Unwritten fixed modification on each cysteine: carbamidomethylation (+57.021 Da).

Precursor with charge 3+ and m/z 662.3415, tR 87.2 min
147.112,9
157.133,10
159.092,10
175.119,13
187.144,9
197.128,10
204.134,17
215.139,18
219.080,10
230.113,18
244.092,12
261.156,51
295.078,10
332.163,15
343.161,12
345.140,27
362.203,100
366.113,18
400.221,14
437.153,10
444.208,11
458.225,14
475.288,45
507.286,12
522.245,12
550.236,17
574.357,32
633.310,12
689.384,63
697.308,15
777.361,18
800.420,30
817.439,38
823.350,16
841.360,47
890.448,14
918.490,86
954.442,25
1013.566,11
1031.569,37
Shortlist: {"LAM(+15.99)M(+15.99)AFSGILTQDVITGGK": 0.99}
Modified residues: oxidation on M3 and oxidation on M4
Molecular formula: C86H145N21O28S2
Mass error: +0.9 ppm
Backbone bonds with an ion: 14 of 18
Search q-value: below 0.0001
Organism: Phaeocystis antarctica
Measured neutral mass: 1984.003 Da
Residues whose order the peaks leave open: L1-M3, M4-A5, S7-G8
Peak labels: 147.112: y1; 157.133: a2; 187.144: int(LT-CO); 197.128: int(LT-H2O); 204.134: y2; 215.139: int(LT); 219.080: int(AM(+15.99)); 230.113: int(TQ); 244.092: int(QD); 261.156: y3; 295.078: int(M(+15.99)M(+15.99)); 332.163: b3; 343.161: int(QDV); 345.140: int(TQD); 362.203: y4; 366.113: int(AM(+15.99)M(+15.99)); 400.221: y8-H2O++; 437.153: int(AM(+15.99)M(+15.99)A); 444.208: int(TQDV); 458.225: int(LTQD); 475.288: y5; 507.286: y10-H2O++; 522.245: a5; 550.236: b5; 574.357: y6; 633.310: b6-CH4SO; 689.384: y7; 697.308: b6; 777.361: b8-CH4SO; 800.420: y8-NH3; 817.439: y8; 823.350: b8-H2O; 841.360: b8; 890.448: b9-CH4SO; 918.490: y9; 954.442: b9; 1013.566: y10-H2O; 1031.569: y10

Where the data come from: Organism of origin: Phaeocystis antarctica. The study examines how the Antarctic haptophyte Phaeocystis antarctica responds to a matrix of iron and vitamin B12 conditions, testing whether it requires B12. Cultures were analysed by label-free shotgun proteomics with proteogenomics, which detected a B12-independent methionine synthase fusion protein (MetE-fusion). The digest was prepared with trypsin. Acquisition was done on Q Exactive.